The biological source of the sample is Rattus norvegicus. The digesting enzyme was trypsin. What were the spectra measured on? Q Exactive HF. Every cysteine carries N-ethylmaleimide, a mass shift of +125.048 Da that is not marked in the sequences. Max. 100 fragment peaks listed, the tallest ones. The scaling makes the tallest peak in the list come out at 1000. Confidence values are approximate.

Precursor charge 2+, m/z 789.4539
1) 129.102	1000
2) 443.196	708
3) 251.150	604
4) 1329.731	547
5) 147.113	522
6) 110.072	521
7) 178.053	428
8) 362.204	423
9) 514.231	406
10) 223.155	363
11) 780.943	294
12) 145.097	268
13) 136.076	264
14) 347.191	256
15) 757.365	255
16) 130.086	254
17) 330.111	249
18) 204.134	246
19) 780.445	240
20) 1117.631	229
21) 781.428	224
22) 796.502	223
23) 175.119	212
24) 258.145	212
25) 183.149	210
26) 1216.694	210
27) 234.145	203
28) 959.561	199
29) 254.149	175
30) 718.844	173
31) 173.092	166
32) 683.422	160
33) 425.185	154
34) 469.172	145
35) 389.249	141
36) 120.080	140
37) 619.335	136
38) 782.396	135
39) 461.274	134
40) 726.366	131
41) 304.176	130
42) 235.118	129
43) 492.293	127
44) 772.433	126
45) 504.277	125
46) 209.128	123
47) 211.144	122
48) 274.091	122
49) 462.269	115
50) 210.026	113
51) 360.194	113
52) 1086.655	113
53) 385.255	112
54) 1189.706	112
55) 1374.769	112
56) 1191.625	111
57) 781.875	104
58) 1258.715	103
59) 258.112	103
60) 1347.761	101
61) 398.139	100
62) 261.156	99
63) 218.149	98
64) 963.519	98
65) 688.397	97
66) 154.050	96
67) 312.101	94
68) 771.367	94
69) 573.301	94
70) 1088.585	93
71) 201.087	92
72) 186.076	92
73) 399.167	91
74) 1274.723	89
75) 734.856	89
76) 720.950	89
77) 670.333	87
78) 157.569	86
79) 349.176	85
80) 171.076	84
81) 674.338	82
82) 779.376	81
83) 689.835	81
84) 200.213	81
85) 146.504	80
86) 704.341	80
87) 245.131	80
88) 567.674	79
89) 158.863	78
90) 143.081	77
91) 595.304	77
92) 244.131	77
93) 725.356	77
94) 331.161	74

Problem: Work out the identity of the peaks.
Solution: y1 at 147.113 | y2 at 204.134 | y4 at 362.204 | y5 at 461.274 | y7 at 619.335 | y8 at 782.396 | b6 at 683.422 | b7 at 796.502 | b8 at 959.561 | b10 at 1117.631 | b11 at 1216.694 | b13 at 1374.769 | y1-H2O at 129.102 | y1-NH3 at 130.086 | prec-H2O 2+ at 780.445 | prec-NH3 2+ at 780.943 | int(GTV) at 258.145 | immonium Y at 136.076

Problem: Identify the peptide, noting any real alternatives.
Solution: RVQTVVLYGTVGTGK, probability 99%

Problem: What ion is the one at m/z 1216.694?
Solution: It is b11 at m/z 1216.694: the first 11 residues (RVQTVVLYGTV), charge 1+.